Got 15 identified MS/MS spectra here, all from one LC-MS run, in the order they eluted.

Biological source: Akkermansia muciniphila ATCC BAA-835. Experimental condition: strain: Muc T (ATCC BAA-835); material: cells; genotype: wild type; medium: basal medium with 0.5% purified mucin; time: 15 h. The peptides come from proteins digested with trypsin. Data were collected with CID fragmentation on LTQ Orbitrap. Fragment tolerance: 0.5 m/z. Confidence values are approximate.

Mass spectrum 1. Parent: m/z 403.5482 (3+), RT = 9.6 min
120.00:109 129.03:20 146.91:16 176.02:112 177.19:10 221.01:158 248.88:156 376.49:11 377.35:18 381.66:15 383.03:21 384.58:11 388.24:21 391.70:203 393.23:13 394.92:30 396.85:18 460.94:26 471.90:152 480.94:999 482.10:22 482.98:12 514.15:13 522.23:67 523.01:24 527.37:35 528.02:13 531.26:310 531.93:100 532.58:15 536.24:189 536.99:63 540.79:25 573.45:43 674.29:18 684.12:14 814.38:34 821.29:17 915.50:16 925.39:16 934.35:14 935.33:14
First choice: FTGDREDLKK
P(correct): 0.99
Share of listed intensity explained: 66%
Bonds covered: 5 of 9
Protein: Glycoside hydrolase family 95 (Amuc_0186, B2UM81)
Residues whose order the peaks leave open: G3-D4, R5-D7, L8-K9
Peaks accounted for: immonium F (120.00), a2 (221.01), b2 (248.88), y3 (388.24), y6 2+ (394.92), y8-H2O 2+ (471.90), y8 2+ (480.94), y9-H2O 2+ (522.23), y9 2+ (531.26), b9 2+ (531.93)

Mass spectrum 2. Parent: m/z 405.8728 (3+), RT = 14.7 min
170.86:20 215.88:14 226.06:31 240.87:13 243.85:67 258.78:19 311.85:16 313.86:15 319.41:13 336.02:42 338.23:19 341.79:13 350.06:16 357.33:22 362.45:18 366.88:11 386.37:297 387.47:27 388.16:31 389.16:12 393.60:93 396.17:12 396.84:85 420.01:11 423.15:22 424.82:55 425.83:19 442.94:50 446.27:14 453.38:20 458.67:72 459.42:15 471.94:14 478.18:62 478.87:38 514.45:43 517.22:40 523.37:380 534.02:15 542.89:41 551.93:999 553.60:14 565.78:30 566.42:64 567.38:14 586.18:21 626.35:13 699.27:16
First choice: LGEAYSEYRK
P(correct): 0.98
Share of listed intensity explained: 49%
Bonds covered: 4 of 9
Protein: Tetratricopeptide TPR_2 repeat protein (Amuc_1240, B2URI0)
Residues whose order the peaks leave open: Y5-K10
Peaks accounted for: y6 2+ (423.15), y7 2+ (458.67), y8 2+ (523.37), y9 2+ (551.93)

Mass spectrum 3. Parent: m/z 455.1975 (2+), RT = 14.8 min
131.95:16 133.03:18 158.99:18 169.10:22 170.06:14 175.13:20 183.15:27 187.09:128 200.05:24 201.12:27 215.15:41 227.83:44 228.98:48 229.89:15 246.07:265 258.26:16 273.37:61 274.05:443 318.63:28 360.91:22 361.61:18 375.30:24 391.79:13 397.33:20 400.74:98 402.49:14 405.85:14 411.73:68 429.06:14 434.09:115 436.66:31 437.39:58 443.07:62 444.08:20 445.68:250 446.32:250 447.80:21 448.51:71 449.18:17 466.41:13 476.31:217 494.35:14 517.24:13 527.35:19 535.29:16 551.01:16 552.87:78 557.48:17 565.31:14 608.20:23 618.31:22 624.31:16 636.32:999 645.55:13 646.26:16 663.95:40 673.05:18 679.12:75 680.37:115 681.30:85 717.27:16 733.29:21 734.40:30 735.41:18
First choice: SWC[Carbamidomethyl]TEAR
P(correct): 0.99
Share of listed intensity explained: 56%
Bonds covered: 4 of 6
Protein: Alpha-1,3-galactosidase B (glaB, B2UNU8)
Residues whose order the peaks leave open: E5-R7
Peaks accounted for: y2-NH3 (228.98), y2 or a2 (246.07), b2 (274.05), y5 2+ (318.63), y3 (375.30), y6 2+ (411.73), b3 (434.09), precursor-H2O 2+ (446.32), y4 (476.31), y5-H2O (618.31), y5 (636.32)

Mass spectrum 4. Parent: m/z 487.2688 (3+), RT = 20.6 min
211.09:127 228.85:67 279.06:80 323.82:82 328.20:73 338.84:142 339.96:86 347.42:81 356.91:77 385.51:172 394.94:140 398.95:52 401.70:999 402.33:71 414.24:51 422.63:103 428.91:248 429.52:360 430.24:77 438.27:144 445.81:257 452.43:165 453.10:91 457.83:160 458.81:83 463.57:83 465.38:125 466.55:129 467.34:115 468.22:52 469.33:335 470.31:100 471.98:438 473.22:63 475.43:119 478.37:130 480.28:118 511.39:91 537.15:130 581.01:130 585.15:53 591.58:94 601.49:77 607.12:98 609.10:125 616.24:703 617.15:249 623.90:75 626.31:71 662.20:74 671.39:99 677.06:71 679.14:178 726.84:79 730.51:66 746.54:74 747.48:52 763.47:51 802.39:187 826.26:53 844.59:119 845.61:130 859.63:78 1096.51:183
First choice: VEADIGKPQIAYR
P(correct): 0.90
Share of listed intensity explained: 16%
Bonds covered: 4 of 12
Protein: Elongation factor G (fusA, B2UMU2)
Residues whose order the peaks leave open: V1-E2, D4-G6, K7-Q9, I10-R13
Peaks accounted for: b2-H2O (211.09), y7 2+ (438.27), b9 2+ (469.33), y10 2+ (581.01), b6 (585.15), y11 2+ (616.24)

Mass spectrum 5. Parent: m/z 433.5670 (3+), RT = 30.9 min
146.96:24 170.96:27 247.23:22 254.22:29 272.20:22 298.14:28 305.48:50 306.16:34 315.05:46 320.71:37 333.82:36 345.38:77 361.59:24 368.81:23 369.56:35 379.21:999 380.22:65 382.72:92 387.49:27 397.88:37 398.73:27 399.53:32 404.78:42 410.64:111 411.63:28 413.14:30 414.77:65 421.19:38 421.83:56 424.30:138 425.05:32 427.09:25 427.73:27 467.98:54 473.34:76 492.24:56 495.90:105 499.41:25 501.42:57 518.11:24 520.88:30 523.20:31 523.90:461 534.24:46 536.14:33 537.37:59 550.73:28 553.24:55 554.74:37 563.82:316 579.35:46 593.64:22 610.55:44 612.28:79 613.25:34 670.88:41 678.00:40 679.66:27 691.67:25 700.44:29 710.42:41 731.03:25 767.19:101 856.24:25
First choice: EGELIFHNLAR
P(correct): 0.85
Other possibilities: something else, 0.15
Share of listed intensity explained: 24%
Bonds covered: 2 of 10
Protein: DNA topoisomerase (Amuc_0898, B2UQJ6)
Residues whose order the peaks leave open: E1-I5, F6-H7, N8-R11
Peaks accounted for: y6 2+ (379.21), y4 (473.34)

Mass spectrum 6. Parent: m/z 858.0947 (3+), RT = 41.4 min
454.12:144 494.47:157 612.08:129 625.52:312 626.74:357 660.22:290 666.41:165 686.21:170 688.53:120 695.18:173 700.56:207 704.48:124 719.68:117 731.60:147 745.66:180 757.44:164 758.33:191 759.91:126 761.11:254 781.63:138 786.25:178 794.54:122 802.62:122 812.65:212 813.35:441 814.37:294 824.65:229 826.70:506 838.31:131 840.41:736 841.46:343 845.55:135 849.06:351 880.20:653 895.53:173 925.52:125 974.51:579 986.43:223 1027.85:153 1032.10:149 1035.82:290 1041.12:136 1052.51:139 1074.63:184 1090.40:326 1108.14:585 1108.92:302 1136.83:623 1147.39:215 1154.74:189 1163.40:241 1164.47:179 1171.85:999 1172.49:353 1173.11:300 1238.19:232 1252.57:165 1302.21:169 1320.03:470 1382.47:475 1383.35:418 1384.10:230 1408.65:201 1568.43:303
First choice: FVFSSTC[Carbamidomethyl]ATYGVPTQIPIPETEK
P(correct): 0.90
Share of listed intensity explained: 20%
Bonds covered: 7 of 22
Protein: UDP-glucose 4-epimerase (Amuc_1125, B2UR66)
Residues whose order the peaks leave open: F1-V2, S4-T9, G11-V12, P13-T14, Q15-I16, P17-K23
Peaks accounted for: y11 2+ (626.74), b13-H2O 2+ (700.56), b14 2+ (759.91), y14 2+ (786.25), y7 (813.35), y7 iso1 (814.37), b16 2+ (880.20), y20 2+ (1090.40), y21-H2O 2+ (1154.74), y21 2+ (1163.40), y11 (1252.57), y13 (1408.65)

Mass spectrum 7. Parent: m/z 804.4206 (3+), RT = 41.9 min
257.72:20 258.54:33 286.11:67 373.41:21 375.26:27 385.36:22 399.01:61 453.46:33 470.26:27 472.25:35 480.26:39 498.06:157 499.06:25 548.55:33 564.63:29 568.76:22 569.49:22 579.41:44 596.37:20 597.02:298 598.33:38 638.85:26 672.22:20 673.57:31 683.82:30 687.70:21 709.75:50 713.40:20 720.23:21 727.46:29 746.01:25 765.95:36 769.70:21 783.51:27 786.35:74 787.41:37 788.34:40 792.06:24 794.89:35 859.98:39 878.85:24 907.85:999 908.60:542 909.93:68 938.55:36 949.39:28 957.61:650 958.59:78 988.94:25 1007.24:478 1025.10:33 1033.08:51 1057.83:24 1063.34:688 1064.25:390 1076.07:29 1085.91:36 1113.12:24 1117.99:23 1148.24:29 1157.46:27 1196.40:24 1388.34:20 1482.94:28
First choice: WVLVVPENSPITC[Carbamidomethyl]AEDLQGKR
P(correct): 0.90
Share of listed intensity explained: 57%
Bonds covered: 6 of 20
Protein: ATP phosphoribosyltransferase (hisG, B2UR48)
Residues whose order the peaks leave open: P6-E7, N8-R21
Peaks accounted for: b3 (399.01), b4 (498.06), b4 iso1 (499.06), b5 (597.02), y14 2+ (794.89), y16 2+ (907.85), y17 2+ (957.61), y18 2+ (1007.24), y19 2+ (1063.34), y20 2+ (1113.12)

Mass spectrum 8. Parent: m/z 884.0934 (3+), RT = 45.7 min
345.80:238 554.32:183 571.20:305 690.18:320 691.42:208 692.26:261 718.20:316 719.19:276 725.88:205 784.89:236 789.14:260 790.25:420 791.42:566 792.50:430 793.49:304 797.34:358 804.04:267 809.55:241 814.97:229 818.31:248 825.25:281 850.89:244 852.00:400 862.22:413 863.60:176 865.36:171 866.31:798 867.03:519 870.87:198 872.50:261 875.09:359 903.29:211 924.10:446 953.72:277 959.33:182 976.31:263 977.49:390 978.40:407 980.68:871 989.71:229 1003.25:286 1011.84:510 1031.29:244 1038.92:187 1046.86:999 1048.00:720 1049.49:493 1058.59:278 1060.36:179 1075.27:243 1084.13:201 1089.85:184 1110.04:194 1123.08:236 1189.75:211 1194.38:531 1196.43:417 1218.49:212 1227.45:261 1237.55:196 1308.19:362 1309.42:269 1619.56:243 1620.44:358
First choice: DVDNLASWNANNPGSYEIPFTVAR
P(correct): 0.90
Share of listed intensity explained: 14%
Bonds covered: 4 of 23
Protein: Aconitate hydratase (Amuc_0904, B2UQK1)
Residues whose order the peaks leave open: D1-V2, D3-A6, S7-N9, A10-I18, P19-R24
Peaks accounted for: y6 2+ (345.80), y6 (690.18), y13 2+ or b14-H2O 2+ (725.88), y15-H2O 2+ (809.55), y15 2+ (818.31), b16-H2O 2+ (850.89), y18 2+ (1011.84), a10 (1058.59), b22-H2O 2+ (1194.38), y22 2+ (1218.49)

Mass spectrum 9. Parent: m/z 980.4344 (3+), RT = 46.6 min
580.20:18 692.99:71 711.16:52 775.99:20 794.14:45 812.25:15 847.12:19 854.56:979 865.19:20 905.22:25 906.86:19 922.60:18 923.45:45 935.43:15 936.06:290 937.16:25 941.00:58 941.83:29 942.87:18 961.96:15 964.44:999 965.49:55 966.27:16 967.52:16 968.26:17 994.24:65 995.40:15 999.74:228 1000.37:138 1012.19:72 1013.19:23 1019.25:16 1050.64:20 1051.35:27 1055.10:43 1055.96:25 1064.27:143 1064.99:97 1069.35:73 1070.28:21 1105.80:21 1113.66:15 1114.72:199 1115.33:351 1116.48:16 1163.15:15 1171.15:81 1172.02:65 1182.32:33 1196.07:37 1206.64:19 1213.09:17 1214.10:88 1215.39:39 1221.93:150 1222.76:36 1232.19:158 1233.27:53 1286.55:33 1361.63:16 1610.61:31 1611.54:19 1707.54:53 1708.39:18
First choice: YGFETLTEAGYPPEMAYFEC[Carbamidomethyl]VHEAK
P(correct): 0.99
Share of listed intensity explained: 74%
Bonds covered: 11 of 24
Protein: Ketol-acid reductoisomerase (NADP(+)) (ilvC, B2URB8)
Residues whose order the peaks leave open: Y1-F3, P13-A16, Y17-K25
Peaks accounted for: b6 (711.16), b7-H2O (794.14), y14 2+ (854.56), y15 2+ (936.06), y16 2+ (964.44), b9-H2O (994.24), b9-H2O iso1 (995.40), y17 2+ (999.74), b9 (1012.19), b9 iso1 (1013.19), b10-H2O (1051.35), y18 2+ (1064.27), b10 (1069.35), b10 iso1 (1070.28), y19-H2O 2+ (1105.80), y19 2+ (1115.33), y20 2+ (1171.15), y9 (1182.32), y21 2+ (1221.93), b11 (1232.19), b11 iso1 (1233.27), y22 2+ (1286.55), y13 (1610.61), y13 iso1 (1611.54), y14 (1707.54), y14 iso1 (1708.39)

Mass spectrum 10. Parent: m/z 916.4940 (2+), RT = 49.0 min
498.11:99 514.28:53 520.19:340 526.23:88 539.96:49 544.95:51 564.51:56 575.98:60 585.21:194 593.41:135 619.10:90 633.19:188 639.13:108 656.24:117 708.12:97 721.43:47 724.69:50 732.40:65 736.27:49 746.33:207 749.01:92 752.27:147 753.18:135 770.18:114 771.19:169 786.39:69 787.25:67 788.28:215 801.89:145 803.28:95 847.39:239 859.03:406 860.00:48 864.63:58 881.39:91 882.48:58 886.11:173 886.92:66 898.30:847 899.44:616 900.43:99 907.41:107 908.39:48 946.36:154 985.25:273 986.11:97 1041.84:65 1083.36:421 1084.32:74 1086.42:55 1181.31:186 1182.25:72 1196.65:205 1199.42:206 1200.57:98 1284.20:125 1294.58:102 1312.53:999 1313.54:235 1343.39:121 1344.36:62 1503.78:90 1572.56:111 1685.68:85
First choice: DNVC[Carbamidomethyl]FIHVTLLPYIK
P(correct): 0.99
Share of listed intensity explained: 55%
Bonds covered: 12 of 14
Protein: CTP synthase (pyrG, B2ULX0)
Residues whose order the peaks leave open: C4-F5, P12-Y13
Peaks accounted for: y4 (520.19), b5-NH3 (619.10), y5 (633.19), y6 (746.33), y12 2+ (752.27), y13 2+ (801.89), y7 (847.39), y14 2+ (859.03), b7 (886.11), b7 iso1 (886.92), precursor-H2O 2+ (907.41), y8 (946.36), b8 (985.25), b8 iso1 (986.11), y9 (1083.36), y9 iso1 (1084.32), b9 (1086.42), b10-H2O (1181.31), b10-H2O iso1 (1182.25), y10 (1196.65), b10 (1199.42), b10 iso1 (1200.57), b11-H2O (1294.58), b11 (1312.53), b11 iso1 (1313.54), y12 (1503.78), b13 (1572.56), b14 (1685.68)

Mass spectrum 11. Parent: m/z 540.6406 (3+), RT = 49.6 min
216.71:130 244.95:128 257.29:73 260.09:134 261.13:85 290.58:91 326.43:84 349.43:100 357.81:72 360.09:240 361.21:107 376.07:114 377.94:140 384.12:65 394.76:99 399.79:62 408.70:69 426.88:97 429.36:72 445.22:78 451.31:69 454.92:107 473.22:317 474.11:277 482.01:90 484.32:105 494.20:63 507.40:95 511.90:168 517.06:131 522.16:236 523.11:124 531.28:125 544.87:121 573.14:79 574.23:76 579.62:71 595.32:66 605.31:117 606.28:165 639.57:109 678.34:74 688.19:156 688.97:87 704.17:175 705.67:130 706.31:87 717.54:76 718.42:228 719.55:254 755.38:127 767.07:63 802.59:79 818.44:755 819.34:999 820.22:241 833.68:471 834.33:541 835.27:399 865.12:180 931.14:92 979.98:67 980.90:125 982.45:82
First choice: IAEQYIFPAVDILK
P(correct): 0.90
Share of listed intensity explained: 8%
Bonds covered: 5 of 13
Protein: Transcription termination factor Rho (rho, B2UQ10)
Residues whose order the peaks leave open: I1-Y5, I6-F7, V10-I12, L13-K14
Peaks accounted for: y2 (260.09), b8 2+ (482.01), b9 2+ (517.06), b5 (605.31), y12 2+ or b6 (718.42), y7 (755.38)

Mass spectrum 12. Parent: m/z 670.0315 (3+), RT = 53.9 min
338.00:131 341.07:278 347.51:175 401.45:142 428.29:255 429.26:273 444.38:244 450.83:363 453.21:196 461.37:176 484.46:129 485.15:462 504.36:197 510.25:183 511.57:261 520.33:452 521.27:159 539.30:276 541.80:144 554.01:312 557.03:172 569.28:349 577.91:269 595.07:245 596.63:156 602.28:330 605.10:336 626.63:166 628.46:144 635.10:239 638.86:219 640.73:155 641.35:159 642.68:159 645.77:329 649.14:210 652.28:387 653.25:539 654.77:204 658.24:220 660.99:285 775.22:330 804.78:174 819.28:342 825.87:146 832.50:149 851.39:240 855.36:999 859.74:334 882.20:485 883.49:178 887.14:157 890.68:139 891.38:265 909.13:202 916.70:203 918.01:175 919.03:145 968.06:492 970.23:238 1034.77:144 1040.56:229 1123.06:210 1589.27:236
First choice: NILDEQALAANPIDELLR
P(correct): 0.90
Share of listed intensity explained: 19%
Bonds covered: 6 of 17
Protein: Arginine--tRNA ligase (argS, B2UPU8)
Residues whose order the peaks leave open: N1-I2, D4-A9, P12-E15, L16-R18
Peaks accounted for: b3 (341.07), y7 2+ (428.29), b9 2+ or y8 2+ (485.15), b10 2+ (520.33), b15 2+ (804.78), y7 (855.36), y16 2+ (891.38), y9 (1040.56)

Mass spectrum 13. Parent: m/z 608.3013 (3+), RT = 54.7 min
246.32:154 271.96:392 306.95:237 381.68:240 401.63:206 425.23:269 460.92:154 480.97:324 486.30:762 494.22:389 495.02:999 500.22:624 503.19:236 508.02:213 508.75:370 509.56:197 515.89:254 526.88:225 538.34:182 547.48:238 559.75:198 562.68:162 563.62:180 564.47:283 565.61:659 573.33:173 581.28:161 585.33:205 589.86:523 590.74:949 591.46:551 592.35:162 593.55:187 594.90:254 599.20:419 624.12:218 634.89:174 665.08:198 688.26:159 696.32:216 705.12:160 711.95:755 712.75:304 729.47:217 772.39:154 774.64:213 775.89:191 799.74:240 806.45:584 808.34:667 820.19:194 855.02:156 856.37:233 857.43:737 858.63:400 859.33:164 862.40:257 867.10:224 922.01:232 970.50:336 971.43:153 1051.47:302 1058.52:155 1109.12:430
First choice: ADEMFTILMGDVVEPR
P(correct): 0.90
Share of listed intensity explained: 19%
Bonds covered: 6 of 15
Protein: DNA gyrase subunit B (gyrB, B2URM5)
Residues whose order the peaks leave open: A1-I7, L8-M9, G10-D11, P15-R16
Peaks accounted for: y2 (271.96), y4 (500.22), y9 2+ (508.75), b9 2+ (526.88), y5-H2O (581.28), y5 (599.20), y6-H2O (696.32), b13 2+ (711.95), b7 (808.34)

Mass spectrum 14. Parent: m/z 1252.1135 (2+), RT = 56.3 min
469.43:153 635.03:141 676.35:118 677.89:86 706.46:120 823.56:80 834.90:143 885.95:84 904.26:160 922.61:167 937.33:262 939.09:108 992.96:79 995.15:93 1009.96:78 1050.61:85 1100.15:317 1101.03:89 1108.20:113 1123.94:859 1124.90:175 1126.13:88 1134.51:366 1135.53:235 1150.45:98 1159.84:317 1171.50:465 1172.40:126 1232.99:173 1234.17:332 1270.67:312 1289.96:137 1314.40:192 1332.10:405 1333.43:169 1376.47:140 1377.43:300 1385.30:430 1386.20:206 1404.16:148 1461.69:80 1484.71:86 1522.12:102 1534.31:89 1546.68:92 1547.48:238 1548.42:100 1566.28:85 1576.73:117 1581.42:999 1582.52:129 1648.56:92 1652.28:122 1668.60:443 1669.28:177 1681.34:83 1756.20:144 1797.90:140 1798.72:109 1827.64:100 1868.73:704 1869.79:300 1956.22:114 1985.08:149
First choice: FSGPFVAESPVDVAYNFQMELR
P(correct): 0.90
Share of listed intensity explained: 48%
Bonds covered: 12 of 21
Protein: Phenylalanine--tRNA ligase beta subunit (pheT, B2UP38)
Residues whose order the peaks leave open: F1-V6, Q18-R22
Peaks accounted for: b6 (635.03), y5 (676.35), b7 (706.46), y6 (823.56), y14 2+ (834.90), b9-H2O (904.26), y7 (937.33), y8 (1100.15), y8 iso1 (1101.03), y9 (1171.50), y9 iso1 (1172.40), y10 (1270.67), b13-H2O (1314.40), y11 (1385.30), y11 iso1 (1386.20), y12 (1484.71), y13 (1581.42), y13 iso1 (1582.52), y14 (1668.60), y15 (1797.90), y15 iso1 (1798.72), b17 (1827.64), y16 (1868.73), y16 iso1 (1869.79)

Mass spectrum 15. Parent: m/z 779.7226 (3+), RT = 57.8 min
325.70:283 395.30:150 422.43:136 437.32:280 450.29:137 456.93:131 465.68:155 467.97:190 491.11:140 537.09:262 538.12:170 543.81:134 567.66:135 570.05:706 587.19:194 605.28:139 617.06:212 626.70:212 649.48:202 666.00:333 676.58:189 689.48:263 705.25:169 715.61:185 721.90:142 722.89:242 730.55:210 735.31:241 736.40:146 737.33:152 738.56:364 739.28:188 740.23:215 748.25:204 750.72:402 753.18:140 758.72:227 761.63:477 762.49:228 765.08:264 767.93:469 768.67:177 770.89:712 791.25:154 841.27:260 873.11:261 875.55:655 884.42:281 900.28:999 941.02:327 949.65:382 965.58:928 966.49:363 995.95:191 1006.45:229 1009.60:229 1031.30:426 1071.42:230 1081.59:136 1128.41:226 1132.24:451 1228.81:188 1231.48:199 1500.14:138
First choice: VIILMGSGAEAVEETVEAMMTR
P(correct): 0.90
Share of listed intensity explained: 24%
Bonds covered: 8 of 21
Protein: Pyruvate flavodoxin/ferredoxin oxidoreductase domain protein (Amuc_0799, B2UQ98)
Residues whose order the peaks leave open: V1-I3, G6-A9, E10-T15, E17-A18, T21-R22
Peaks accounted for: y6 (738.56), y13 2+ (748.25), b15 2+ (750.72), y17-H2O 2+ (875.55), y17 2+ (884.42), b18 2+ (900.28), y18-H2O 2+ (941.02), y18 2+ (949.65), y19 2+ (1006.45), b20 2+ (1031.30)